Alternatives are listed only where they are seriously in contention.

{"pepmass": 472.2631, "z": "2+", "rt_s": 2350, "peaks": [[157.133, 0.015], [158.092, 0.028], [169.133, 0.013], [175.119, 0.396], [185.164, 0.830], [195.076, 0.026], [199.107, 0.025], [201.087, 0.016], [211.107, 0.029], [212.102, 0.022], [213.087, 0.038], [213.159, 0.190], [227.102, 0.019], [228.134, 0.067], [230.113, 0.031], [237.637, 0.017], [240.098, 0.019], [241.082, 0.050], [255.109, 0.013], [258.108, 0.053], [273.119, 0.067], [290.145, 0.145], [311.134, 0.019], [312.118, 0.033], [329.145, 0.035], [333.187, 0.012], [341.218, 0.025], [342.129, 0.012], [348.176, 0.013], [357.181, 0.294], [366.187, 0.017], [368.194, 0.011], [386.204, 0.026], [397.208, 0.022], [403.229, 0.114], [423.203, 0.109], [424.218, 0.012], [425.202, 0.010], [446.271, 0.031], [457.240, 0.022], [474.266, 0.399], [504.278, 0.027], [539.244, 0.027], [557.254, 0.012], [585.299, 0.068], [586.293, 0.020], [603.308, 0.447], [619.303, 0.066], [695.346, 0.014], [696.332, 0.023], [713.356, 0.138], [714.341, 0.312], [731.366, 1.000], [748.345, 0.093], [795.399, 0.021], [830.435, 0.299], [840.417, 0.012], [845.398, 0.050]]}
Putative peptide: IVQEALDR
Confidence in the match: 90%
Not ruled out: IVQEAIDR 10%
The I/L forms fit the peaks equally well.
Elemental formula: C40H70N12O14
Mass error: -1.9 ppm
Share of listed intensity explained: 85%
Bonds covered: 7 of 7
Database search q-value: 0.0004
Peak annotations under the best match:
mz,ion
158.092,y(1)-NH3
175.119,y(1)
185.164,a(2)
201.087,EA internal
213.159,b(2)
228.134,VQ internal
230.113,QE-CO internal
237.637,y(4) 2+
240.098,QE-H2O internal
258.108,QE internal
273.119,y(2)-NH3
290.145,y(2)
311.134,QEA-H2O internal
329.145,QEA internal
341.218,b(3)
357.181,y(6)-H2O 2+
366.187,y(6) 2+
386.204,y(3)-NH3
403.229,y(3)
457.240,y(4)-NH3
474.266,y(4)
585.299,y(5)-H2O
603.308,y(5)
713.356,y(6)-H2O
714.341,y(6)-NH3
731.366,y(6)
830.435,y(7)

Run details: Species sampled: Marchantia polymorpha. Enzymatic digestion was performed using trypsin. Instrument: Orbitrap Exploris 480; fragmentation: HCD.